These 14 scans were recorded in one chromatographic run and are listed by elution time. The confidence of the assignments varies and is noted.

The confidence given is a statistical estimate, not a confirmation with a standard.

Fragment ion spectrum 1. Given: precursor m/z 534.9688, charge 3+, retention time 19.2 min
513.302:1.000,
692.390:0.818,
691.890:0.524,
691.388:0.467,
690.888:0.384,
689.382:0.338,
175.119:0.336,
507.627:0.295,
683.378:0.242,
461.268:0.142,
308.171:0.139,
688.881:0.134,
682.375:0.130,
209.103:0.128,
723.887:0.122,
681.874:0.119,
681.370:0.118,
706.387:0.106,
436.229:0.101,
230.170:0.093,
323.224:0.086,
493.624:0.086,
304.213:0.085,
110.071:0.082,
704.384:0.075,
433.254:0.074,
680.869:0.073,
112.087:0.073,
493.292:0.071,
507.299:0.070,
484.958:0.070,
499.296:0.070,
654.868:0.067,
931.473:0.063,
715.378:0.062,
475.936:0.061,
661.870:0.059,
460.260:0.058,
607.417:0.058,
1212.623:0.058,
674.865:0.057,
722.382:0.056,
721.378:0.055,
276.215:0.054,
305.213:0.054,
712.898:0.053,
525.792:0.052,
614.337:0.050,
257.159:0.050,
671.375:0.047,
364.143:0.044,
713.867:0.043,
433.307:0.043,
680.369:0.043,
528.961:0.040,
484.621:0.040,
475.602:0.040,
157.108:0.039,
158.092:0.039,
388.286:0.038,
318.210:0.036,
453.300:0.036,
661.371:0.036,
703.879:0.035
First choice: (+304.21)-M(+15.99)REEEK(+304.21)R at M+1 (0.30)
Measured neutral mass: 1601.885 Da (M+1 peak)
Assigned peaks:
ion	m/z
imm. R-NH3	112.087
y1-H2O	157.108
y1-NH3	158.092
y1	175.119
y2++	304.213
tag ion	305.213
y4++	433.254
precursor-CH4SO+++	513.302
precursor-NH3+++	528.961
y2	607.417

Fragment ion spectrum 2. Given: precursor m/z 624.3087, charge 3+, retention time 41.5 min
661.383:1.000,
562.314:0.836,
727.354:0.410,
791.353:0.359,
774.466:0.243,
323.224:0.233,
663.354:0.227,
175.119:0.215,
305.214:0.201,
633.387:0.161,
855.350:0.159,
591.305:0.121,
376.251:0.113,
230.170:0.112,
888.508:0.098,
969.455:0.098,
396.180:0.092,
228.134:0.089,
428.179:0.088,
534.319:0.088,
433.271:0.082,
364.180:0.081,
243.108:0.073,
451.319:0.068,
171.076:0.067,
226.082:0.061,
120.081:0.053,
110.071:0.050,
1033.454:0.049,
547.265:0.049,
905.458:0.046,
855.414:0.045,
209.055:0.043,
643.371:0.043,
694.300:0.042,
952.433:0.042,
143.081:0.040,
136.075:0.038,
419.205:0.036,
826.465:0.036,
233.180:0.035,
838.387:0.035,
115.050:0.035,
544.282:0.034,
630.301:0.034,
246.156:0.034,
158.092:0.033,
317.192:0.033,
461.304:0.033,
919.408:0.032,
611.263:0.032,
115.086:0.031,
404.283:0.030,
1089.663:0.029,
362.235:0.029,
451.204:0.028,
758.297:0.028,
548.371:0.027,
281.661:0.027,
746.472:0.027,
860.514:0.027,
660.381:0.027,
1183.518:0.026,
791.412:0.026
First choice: (+304.21)-AGEVINQPM(+15.99)MM(+31.99)AAR (0.55); or (+304.21)-AGEVINQPM(+15.99)M(+31.99)MAAR (0.35)
The peaks do not settle the modification site.
Measured neutral mass: 1869.904 Da
Assigned peaks for the leading candidate:
ion	m/z
AA-CO internal	115.086
AA internal	143.081
y1-NH3	158.092
y1	175.119
IN internal	228.134
NQ internal	243.108
y2	246.156
tag ion	305.214
y3	317.192
b1	376.251
y7-CH4SO++	396.180
y7++	428.179
b2	433.271
a3	534.319
b3	562.314
y5	611.263
a4	633.387
b4-H2O	643.371
b4	661.383
y6-CH4SO	694.300
a5	746.472
y6	758.297
b5	774.466
y7-CH4SO	791.353
y7	855.350
a6	860.514
b6	888.508
y8-CH4SO	919.408
y9-CH4SO	1033.454

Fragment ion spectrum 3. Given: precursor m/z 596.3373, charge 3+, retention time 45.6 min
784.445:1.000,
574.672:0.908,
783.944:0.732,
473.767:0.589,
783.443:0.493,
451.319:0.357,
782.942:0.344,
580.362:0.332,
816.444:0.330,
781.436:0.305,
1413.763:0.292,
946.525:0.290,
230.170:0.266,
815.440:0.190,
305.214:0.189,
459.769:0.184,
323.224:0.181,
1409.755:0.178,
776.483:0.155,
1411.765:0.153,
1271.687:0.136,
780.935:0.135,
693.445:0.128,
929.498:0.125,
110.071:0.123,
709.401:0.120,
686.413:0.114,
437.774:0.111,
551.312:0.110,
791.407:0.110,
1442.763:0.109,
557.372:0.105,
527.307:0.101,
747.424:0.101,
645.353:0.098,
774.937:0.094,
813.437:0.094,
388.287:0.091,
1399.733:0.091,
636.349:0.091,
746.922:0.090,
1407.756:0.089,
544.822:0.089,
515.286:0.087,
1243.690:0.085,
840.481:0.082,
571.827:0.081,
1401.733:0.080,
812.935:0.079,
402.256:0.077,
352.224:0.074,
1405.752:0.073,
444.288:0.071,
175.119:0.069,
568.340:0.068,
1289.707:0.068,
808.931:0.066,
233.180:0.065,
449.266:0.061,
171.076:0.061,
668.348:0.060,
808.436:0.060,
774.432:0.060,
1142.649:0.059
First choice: (+304.21)-RIEQDM(+15.99)LEK(+304.21) at M+1 (0.99)
Bond coverage: 5 of 8; Measured neutral mass: 1785.990 Da (M+1 peak); Residues whose order the peaks leave open: R1-E3, Q4-D5
Assigned peaks:
ion	m/z
tag ion	305.214
b3++	352.224
y1	451.319
b5++	473.767
b2-NH3	557.372
precursor-CH4SO+++	574.672
y2	580.362
b8++	668.348
b3-NH3	686.413
y3	693.445
y4-CH4SO	776.483
y4	840.481
b5-NH3	929.498
b5	946.525
b7-CH4SO	1142.649
b8-CH4SO	1271.687

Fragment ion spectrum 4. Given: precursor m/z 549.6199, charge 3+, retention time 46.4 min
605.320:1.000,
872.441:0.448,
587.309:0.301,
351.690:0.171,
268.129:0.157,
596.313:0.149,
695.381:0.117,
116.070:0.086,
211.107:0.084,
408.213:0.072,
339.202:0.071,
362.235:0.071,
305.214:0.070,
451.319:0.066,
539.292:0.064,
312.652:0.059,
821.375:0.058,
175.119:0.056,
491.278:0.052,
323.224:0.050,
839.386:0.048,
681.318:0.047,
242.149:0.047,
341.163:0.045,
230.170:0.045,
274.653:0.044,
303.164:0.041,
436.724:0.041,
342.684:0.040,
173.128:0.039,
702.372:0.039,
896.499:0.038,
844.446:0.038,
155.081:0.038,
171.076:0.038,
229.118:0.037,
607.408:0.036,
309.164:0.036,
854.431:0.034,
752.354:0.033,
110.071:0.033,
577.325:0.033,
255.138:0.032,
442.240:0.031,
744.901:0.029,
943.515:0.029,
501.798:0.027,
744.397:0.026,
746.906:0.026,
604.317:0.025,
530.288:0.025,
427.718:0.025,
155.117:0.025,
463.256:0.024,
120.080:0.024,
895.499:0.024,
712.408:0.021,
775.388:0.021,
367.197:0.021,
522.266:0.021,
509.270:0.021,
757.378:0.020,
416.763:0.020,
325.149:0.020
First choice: (+304.21)-GM(+15.99)DGASIVGPP(+15.99)GPR (0.70)
Measured neutral mass: 1645.838 Da
Assigned peaks:
ion	m/z
y1	175.119
tag ion	305.214
b1	362.235
y4	442.240
b2	509.270
y5-NH3	522.266
y5	539.292
y6	596.313
b4	681.318
y7	695.381
b5	752.354
b6-CH4SO	775.388
b6-H2O	821.375
b6	839.386
y9	895.499

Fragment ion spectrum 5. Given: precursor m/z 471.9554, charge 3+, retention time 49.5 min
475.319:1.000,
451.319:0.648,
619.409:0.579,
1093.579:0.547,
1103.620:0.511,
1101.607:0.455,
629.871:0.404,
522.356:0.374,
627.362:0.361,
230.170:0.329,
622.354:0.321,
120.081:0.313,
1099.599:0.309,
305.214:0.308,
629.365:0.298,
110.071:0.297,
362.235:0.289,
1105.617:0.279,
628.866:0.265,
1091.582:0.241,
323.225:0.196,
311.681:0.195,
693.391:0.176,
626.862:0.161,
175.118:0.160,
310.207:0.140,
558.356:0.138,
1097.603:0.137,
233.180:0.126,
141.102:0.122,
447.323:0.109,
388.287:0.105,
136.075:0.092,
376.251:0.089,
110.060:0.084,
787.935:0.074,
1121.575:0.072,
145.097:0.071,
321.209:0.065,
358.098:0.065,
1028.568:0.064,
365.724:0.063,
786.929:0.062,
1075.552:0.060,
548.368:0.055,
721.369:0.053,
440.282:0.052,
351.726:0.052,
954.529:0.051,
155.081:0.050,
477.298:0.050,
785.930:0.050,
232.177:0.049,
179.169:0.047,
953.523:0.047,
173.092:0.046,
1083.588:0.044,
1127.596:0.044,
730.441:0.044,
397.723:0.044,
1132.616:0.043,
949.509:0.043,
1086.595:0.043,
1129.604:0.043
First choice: (+304.21)-GLM(+15.99)ATPAK(+304.21) at M+1 (0.90)
Bond coverage: 7 of 7; Measured neutral mass: 1412.844 Da (M+1 peak); Residues whose order the peaks leave open: none
Assigned peaks:
ion	m/z
tag ion	305.214
y3++	310.207
y4-H2O++	351.726
b1	362.235
a2	447.323
y1	451.319
b2	475.319
y2	522.356
b3-CH4SO	558.356
y3	619.409
b3	622.354
b4	693.391
b5-CH4SO	730.441

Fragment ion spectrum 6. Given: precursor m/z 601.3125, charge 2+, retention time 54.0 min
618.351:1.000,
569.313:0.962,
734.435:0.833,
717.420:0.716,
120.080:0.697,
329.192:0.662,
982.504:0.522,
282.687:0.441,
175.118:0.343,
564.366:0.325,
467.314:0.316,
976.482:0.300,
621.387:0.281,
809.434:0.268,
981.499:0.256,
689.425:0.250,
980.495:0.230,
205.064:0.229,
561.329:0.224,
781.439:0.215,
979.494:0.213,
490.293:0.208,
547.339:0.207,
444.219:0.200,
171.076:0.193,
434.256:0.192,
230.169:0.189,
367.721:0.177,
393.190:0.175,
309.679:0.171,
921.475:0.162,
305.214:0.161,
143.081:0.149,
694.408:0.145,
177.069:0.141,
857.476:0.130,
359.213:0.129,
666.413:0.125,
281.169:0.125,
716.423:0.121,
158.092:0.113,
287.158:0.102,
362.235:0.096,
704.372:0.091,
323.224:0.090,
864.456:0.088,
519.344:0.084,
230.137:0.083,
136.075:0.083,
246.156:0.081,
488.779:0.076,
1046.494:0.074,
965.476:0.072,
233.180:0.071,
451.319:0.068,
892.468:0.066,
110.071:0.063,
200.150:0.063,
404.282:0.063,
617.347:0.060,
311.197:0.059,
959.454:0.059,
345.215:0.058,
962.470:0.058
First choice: (+304.21)-EIFN(+0.98)M(+15.99)AR (0.85)
Bond coverage: 6 of 6; Measured neutral mass: 1200.610 Da; Residues whose order the peaks leave open: none
Assigned peaks:
ion	m/z
imm. F	120.080
y1-NH3	158.092
y1	175.118
y2	246.156
tag ion	305.214
y3-CH4SO	329.192
y3	393.190
b1	434.256
y4-CH4SO	444.219
a2	519.344
b2	547.339
precursor-CH4SO++	569.313
a3	666.413
b3	694.408
y6-CH4SO	704.372
a4	781.439
b4	809.434
b5-CH4SO	892.468

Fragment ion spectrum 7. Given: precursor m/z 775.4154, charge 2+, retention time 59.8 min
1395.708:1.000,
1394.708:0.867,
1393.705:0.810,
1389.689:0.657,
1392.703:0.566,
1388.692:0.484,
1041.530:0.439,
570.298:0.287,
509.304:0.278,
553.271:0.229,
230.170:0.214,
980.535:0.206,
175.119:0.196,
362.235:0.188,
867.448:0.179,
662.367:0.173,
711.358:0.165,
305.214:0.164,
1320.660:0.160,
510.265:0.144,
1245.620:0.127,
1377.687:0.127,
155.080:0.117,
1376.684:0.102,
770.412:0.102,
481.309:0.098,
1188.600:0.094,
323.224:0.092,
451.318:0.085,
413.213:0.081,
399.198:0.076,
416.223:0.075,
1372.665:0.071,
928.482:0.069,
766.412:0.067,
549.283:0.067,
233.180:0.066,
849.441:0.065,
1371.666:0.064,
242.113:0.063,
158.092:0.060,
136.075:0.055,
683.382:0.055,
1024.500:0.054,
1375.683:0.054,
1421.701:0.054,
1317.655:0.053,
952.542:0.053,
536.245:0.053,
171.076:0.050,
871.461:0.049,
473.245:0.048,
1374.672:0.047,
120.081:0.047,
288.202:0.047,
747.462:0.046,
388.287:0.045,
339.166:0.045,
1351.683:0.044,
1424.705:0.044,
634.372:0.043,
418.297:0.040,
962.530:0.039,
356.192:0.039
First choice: (+304.21)-GFP(+15.99)GTSLPGPSGR (0.90)
Bond coverage: 10 of 12; Measured neutral mass: 1548.816 Da; Residues whose order the peaks leave open: P10-G12
Assigned peaks:
ion	m/z
imm. F	120.081
y1-NH3	158.092
y1	175.119
GPS internal	242.113
tag ion	305.214
PGPS internal	339.166
b1	362.235
y4-NH3	399.198
y4	416.223
y5	473.245
a2	481.309
b2	509.304
y6-NH3	553.271
y6	570.298
y7	683.382
precursor-H2O++	766.412
y8	770.412
b6-H2O	849.441
b6	867.448
y9	871.461
y10	928.482
a7	952.542
b7-H2O	962.530
b7	980.535
y11-NH3	1024.500
y11	1041.530
y12	1188.600

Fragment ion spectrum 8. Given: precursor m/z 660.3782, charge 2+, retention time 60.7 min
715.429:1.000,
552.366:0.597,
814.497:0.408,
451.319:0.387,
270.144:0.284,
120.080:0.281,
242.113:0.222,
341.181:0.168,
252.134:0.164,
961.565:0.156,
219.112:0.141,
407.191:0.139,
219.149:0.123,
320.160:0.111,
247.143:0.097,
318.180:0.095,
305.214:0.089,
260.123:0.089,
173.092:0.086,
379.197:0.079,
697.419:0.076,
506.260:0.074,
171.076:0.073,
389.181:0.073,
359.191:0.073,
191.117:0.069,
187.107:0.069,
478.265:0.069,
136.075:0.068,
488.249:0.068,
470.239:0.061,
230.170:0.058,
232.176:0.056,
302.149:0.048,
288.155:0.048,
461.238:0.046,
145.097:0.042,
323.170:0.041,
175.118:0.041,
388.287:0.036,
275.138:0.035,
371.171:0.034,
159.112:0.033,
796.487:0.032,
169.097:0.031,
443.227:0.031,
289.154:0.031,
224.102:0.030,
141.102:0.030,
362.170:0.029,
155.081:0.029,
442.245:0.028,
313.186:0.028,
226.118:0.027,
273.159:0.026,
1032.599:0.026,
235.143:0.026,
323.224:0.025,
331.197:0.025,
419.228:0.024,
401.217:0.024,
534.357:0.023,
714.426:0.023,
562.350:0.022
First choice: VSTAFVYTK(+304.21) (0.99)
Bond coverage: 7 of 8; Measured neutral mass: 1318.742 Da; Residues whose order the peaks leave open: V1-S2
Assigned peaks:
ion	m/z
imm. F	120.080
imm. Y	136.075
TA-CO internal	145.097
TA-H2O internal	155.081
a2	159.112
b2-H2O	169.097
TA internal	173.092
b2	187.107
AF-CO internal	191.117
AF internal	219.112
FV-CO internal	219.149
STA-H2O internal	242.113
FV internal	247.143
STA internal	260.123
b3-H2O	270.144
b3	288.155
TAF-H2O internal	302.149
tag ion	305.214
AFV internal	318.180
TAF internal	320.160
a4	331.197
b4-H2O	341.181
b4	359.191
STAF internal	407.191
TAFV internal	419.228
y1	451.319
a5	478.265
b5-H2O	488.249
b5	506.260
y2-H2O	534.357
y2	552.366
y3-H2O	697.419
y3	715.429
y4-H2O	796.487
y4	814.497
y5	961.565
y6	1032.599

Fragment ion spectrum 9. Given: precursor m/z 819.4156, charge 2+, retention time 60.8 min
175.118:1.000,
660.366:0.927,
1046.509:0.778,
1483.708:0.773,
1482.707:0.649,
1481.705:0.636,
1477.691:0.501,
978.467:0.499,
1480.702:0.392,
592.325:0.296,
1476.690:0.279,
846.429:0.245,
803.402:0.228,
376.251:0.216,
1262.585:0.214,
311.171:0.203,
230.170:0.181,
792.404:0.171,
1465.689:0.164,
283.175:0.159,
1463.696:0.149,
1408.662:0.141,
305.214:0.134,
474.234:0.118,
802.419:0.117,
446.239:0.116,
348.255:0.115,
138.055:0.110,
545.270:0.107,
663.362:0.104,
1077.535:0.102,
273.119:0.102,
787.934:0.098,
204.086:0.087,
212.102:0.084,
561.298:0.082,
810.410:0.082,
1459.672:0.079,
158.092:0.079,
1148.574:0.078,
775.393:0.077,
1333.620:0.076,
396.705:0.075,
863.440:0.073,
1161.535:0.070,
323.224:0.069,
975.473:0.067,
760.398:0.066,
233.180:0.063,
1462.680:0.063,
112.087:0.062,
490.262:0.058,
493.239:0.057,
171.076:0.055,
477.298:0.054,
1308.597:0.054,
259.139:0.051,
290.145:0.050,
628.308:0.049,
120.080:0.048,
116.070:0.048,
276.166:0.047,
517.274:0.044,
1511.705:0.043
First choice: (+304.21)-ATDAEADVASLN(+0.98)R (0.99)
Bond coverage: 11 of 12; Measured neutral mass: 1636.817 Da; Residues whose order the peaks leave open: S10-L11
Assigned peaks:
ion	m/z
imm. R-NH3	112.087
y1-NH3	158.092
y1	175.118
y2-NH3	273.119
y2	290.145
tag ion	305.214
a1	348.255
b1	376.251
b2	477.298
y4	490.262
y5	561.298
b3	592.325
y6	660.366
b4	663.362
y7	775.393
b5	792.404
precursor-H2O++	810.410
y8	846.429
b6	863.440
y9	975.473
b7	978.467
y10	1046.509
b8	1077.535
b9	1148.574
y11	1161.535
y12	1262.585

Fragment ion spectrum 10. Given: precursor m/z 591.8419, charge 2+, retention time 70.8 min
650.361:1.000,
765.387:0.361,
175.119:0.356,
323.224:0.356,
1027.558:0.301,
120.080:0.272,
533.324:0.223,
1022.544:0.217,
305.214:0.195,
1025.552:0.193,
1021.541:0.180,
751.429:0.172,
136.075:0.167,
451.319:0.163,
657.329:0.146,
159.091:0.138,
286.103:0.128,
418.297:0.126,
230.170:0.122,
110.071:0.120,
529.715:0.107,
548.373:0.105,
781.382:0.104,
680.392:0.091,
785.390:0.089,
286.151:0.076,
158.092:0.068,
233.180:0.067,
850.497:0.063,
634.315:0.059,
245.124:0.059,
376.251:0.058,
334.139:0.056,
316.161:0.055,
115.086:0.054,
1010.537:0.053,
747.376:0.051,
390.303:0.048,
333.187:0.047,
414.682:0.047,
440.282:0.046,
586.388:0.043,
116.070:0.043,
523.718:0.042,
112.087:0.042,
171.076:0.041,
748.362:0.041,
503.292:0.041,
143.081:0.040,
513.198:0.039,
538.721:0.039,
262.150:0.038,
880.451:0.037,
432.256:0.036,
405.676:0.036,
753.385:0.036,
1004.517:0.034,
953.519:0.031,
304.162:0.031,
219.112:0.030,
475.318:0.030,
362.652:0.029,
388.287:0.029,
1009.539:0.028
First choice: (+304.21)-LN(+0.98)FAVASR (0.99)
Bond coverage: 7 of 7; Measured neutral mass: 1181.669 Da; Residues whose order the peaks leave open: none
Assigned peaks:
ion	m/z
imm. R-NH3	112.087
imm. F	120.080
y1-NH3	158.092
y1	175.119
FA internal	219.112
y2-NH3	245.124
y2	262.150
tag ion	305.214
y3-NH3	316.161
y3	333.187
N(+0.98)FA internal	334.139
a1	390.303
b1	418.297
y4	432.256
y5	503.292
b2	533.324
y6	650.361
b3	680.392
y7-H2O	747.376
y7-NH3	748.362
b4	751.429
y7	765.387
b5	850.497

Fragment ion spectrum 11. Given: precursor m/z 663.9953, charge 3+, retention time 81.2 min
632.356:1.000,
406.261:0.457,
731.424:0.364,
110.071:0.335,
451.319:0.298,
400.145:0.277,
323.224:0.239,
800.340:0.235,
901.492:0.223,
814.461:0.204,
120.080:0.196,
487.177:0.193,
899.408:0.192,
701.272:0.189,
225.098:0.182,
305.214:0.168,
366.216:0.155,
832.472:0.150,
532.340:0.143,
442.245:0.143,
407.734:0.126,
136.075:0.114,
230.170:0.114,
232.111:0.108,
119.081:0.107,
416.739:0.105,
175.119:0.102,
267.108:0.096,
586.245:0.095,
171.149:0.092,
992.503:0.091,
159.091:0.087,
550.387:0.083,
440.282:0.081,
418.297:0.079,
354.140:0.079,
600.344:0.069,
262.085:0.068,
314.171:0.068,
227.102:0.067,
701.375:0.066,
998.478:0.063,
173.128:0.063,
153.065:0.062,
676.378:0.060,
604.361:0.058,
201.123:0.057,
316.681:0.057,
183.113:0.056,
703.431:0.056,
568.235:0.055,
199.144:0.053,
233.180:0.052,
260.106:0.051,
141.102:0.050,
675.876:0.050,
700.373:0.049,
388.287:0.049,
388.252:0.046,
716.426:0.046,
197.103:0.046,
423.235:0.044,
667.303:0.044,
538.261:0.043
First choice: (+304.21)-TPEVTC(+57.02)VVVDVSHED (0.99)
Bond coverage: 11 of 14; Measured neutral mass: 1988.964 Da; Peptide ends: one end was not made by the enzyme; Residues whose order the peaks leave open: P2-E3, H13-D15
Assigned peaks:
ion	m/z
imm. H	110.071
VV-CO internal	171.149
VT-CO internal	173.128
VT-H2O internal	183.113
SH-CO internal	197.103
VV internal	199.144
VT internal	201.123
SH internal	225.098
PE internal	227.102
C(+57.02)V-CO internal	232.111
C(+57.02)V internal	260.106
TC(+57.02) internal	262.085
HE internal	267.108
tag ion	305.214
VVD internal	314.171
SHE internal	354.140
y3	400.145
b1	406.261
y4	487.177
y5-H2O	568.235
y5	586.245
a3	604.361
b3	632.356
y6	701.272
a4	703.431
b4	731.424
y7	800.340
b5-H2O	814.461
b5	832.472
y8	899.408
b6	992.503
y9	998.478

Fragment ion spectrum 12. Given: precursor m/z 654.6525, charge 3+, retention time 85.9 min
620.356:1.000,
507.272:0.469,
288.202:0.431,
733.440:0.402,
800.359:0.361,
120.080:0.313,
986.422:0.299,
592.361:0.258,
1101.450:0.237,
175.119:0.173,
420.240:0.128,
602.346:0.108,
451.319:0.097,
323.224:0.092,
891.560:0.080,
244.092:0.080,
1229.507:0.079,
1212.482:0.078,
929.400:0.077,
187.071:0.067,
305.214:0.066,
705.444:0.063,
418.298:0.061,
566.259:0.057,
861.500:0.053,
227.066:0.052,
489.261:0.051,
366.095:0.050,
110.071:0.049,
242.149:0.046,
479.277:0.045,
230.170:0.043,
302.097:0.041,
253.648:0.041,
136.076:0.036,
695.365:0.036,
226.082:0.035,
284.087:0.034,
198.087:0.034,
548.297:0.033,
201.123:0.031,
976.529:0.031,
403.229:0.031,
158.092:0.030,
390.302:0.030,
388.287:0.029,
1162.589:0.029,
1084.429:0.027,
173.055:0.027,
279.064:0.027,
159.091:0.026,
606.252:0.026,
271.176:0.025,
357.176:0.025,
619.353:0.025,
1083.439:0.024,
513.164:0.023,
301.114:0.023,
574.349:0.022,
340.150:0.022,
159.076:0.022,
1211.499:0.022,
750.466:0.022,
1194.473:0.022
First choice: (+304.21)-DSLLQDGEFSM(+31.99)DLR (0.90)
Bond coverage: 12 of 13; Measured neutral mass: 1960.936 Da; Residues whose order the peaks leave open: F9-S10
Assigned peaks:
ion	m/z
imm. F	120.080
y1-NH3	158.092
GE-CO internal	159.076
DG internal	173.055
y1	175.119
GE internal	187.071
SL internal	201.123
LQ internal	242.149
QD internal	244.092
y2-NH3	271.176
M(+31.99)D internal	279.064
DGE-H2O internal	284.087
y2	288.202
QDG internal	301.114
DGE internal	302.097
tag ion	305.214
LQD internal	357.176
SM(+31.99)D internal	366.095
y3	403.229
b1	420.240
a2	479.277
b2-H2O	489.261
b2	507.272
FSM(+31.99)D internal	513.164
y4	566.259
a3	592.361
b3-H2O	602.346
y10-H2O++	606.252
b3	620.356
a4	705.444
b4	733.440
y6	800.359
b5	861.500
y7	929.400
b6	976.529
y8	986.422
y9-H2O	1083.439
y9-NH3	1084.429
y9	1101.450
b8	1162.589
y10-H2O	1211.499
y10-NH3	1212.482
y10	1229.507

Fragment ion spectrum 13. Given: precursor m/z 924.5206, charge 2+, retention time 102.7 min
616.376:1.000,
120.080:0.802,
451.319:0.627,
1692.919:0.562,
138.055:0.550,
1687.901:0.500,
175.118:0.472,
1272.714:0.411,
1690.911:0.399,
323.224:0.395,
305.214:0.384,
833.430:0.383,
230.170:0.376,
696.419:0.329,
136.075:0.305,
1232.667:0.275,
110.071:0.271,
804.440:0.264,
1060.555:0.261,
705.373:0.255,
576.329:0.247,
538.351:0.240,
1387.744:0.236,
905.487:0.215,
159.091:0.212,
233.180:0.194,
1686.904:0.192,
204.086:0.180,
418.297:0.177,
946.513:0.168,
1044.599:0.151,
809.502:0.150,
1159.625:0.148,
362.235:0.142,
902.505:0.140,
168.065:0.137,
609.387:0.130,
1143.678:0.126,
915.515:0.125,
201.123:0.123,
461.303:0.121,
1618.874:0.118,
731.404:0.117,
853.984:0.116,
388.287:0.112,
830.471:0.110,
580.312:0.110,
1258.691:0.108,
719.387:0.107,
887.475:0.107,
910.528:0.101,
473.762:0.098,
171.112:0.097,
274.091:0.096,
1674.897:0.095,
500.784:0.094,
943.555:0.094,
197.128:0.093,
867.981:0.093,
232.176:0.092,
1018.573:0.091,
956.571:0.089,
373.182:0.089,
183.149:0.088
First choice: (+304.21)-GVDEVTIVN(+0.98)ILTNR (0.99)
Bond coverage: 10 of 13; Measured neutral mass: 1847.027 Da; Residues whose order the peaks leave open: I10-N13
Assigned peaks:
ion	m/z
y1	175.118
tag ion	305.214
b1	362.235
y3-NH3	373.182
b2	461.303
b3	576.329
y5	616.376
b4	705.373
y6	731.404
b5	804.440
y7	830.471
b6-H2O	887.475
b6	905.487
precursor-H2O++	915.515
y8	943.555
b7	1018.573
y9	1044.599
y10	1143.678
b9	1232.667
y11	1272.714
y12	1387.744

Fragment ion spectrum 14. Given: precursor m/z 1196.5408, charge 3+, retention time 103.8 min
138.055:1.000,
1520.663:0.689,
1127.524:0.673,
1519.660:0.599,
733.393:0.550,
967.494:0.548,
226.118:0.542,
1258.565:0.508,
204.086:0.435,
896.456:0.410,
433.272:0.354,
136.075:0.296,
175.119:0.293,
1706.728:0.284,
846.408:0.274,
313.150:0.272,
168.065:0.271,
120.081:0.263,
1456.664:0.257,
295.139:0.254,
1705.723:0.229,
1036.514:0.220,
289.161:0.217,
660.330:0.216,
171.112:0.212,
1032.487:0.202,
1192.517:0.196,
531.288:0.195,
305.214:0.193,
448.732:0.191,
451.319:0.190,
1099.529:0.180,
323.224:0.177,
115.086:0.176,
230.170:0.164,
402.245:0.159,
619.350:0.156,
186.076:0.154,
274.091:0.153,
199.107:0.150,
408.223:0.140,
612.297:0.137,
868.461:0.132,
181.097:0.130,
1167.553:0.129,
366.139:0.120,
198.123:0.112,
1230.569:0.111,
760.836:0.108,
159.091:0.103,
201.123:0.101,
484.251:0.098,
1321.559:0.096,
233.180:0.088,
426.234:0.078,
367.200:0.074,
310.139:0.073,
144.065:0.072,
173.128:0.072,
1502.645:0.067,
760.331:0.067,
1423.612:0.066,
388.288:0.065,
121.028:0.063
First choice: (+304.21)-QWNYAC(+57.02)MPTPQSLGEPTEC(+57.02)WWEEINR at M+1 (0.99)
Bond coverage: 19 of 25; Measured neutral mass: 3586.601 Da (M+1 peak); Residues whose order the peaks leave open: P8-T9, P10-L13, G14-E15, P16-T17
Assigned peaks:
ion	m/z
imm. Y	136.075
imm. W	159.091
LG internal	171.112
SL-CO internal	173.128
y1	175.119
PT-H2O internal	181.097
PQ-CO internal	198.123
PT internal	199.107
SL internal	201.123
PQ internal	226.118
y2	289.161
PQS-H2O internal	295.139
tag ion	305.214
PQS internal	313.150
y3	402.245
PQSL internal	426.234
b1	433.272
y4	531.288
PQSLGE internal	612.297
b2	619.350
y5	660.330
b3	733.393
y11++	760.331
y11++ M+1	760.836
y6	846.408
a4	868.461
b4	896.456
b5	967.494
y7	1032.487
a6	1099.529
b6	1127.524
y8	1192.517
a7	1230.569
b7	1258.565
y9	1321.559
b9	1456.664
y11-NH3	1502.645
y11	1519.660
y11 M+1	1520.663
y13	1705.723
y13 M+1	1706.728

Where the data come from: Sample source (organism): Homo sapiens. Enzyme: trypsin. Acquisition: HCD on Orbitrap Exploris 480.